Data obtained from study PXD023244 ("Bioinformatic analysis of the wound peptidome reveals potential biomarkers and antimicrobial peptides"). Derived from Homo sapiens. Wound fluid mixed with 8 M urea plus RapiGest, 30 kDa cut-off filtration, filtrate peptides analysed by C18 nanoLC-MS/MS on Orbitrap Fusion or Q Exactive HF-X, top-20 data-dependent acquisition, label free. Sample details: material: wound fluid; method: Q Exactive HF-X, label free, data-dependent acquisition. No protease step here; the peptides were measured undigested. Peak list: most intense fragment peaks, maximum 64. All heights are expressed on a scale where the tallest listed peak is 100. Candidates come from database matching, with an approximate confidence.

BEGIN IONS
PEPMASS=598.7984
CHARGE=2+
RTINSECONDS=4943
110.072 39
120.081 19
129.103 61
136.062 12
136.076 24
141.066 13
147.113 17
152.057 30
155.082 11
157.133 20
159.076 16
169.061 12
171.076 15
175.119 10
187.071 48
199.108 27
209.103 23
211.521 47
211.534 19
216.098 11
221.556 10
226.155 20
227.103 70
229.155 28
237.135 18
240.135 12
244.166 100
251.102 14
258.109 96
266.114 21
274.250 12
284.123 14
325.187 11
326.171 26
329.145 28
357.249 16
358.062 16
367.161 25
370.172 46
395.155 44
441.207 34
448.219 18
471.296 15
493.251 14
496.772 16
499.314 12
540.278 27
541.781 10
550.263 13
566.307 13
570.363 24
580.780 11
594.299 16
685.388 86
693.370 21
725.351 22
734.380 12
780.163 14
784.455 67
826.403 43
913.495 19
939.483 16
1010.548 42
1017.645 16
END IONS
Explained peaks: y3 +HVD (370.17); y4 +A (441.21); y5 +V (540.28); y7 +NA (725.35); y8 +T (826.40); y9 +L (939.48); b2 +AD (187.07); b3 +A (258.11); b2-H2O (169.06); a2 (159.08); immonium H (110.07)
First choice: ADALTNAVAHVD
Match confidence: secure
Other contenders: none in contention
PTMs: none; Backbone bonds with an ion: 7 of 11; Taxon: Homo sapiens; Measured neutral mass: 1195.582 Da; Order not fixed by the main ion series: A1-D2, N6-A7, H10-D12